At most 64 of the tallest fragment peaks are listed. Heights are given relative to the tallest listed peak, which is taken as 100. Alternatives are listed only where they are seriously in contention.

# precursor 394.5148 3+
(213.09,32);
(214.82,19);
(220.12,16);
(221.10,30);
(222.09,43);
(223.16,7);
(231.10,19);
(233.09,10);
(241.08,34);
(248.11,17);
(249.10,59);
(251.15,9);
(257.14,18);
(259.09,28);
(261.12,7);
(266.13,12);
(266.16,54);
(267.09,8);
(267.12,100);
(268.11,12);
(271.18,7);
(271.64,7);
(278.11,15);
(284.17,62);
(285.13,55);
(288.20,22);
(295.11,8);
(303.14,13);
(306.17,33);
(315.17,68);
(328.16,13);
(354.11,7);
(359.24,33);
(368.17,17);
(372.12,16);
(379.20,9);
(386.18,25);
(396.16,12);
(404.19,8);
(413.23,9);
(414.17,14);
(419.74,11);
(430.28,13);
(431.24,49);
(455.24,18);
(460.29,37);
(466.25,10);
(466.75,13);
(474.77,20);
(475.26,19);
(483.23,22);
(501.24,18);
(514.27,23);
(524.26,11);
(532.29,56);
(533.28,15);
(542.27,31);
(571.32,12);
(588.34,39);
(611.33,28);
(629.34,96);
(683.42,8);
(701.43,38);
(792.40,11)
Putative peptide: EEMYPTFHK
Confidence: secure, 99%
Modified residues: none
Monoisotopic mass: 1180.5223 Da
Error: +0.2 ppm
Matched intensity: 41%
Protein: L-gulonolactone oxidase (Gulo, P10867)
Species: Rattus norvegicus
What each peak is:
a2	231.10
b2-H2O	241.08
b2	259.09
y2-H2O	266.16
y2	284.17
y5-H2O^2	306.17
y5^2	315.17
internal TFH-H2O	368.17
b3-H2O	372.12
internal TFH	386.18
y3-H2O	413.23
y3	431.24
internal PTFH	483.23
y4-H2O	514.27
y4	532.29
y5-H2O	611.33
y5	629.34
y6	792.40

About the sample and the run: This one is from Rattus norvegicus. The digest was prepared with trypsin. The instrument in this experiment was Q Exactive HF-X.